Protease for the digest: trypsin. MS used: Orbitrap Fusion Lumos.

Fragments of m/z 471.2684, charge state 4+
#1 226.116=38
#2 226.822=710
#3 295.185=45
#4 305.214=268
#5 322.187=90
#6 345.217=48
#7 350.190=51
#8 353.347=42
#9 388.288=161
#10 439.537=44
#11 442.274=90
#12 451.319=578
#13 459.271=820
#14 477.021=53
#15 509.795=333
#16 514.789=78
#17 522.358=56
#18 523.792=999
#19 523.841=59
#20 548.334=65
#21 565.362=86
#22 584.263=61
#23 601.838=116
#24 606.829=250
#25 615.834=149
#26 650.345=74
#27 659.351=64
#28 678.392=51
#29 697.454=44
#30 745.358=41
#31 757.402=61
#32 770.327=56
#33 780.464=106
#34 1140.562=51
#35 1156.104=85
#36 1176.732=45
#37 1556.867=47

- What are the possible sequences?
  [TMTpro]-LDRLDEPSSNK[TMTpro]
Probability: 0.99
Also possible: none found

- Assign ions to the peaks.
  intact tag 305.214
b_3^2 345.217
y_1 451.319
b_5^2 459.271
b_6-H2O^2 514.789
b_6^2 523.792
y_2-NH3 548.334
y_2 565.362
b_8-H2O^2 606.829
b_8^2 615.834
b_9-H2O^2 650.345
b_9^2 659.351

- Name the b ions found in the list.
  b3, b5, b6, b8 and b9.

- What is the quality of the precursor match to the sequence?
  The deviation from the calculated m/z of 471.2686 is -0.4 ppm.

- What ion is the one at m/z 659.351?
  m/z 659.351 corresponds to b_9^2, i.e. the first 9 residues (LDRLDEPSS), charge 2+.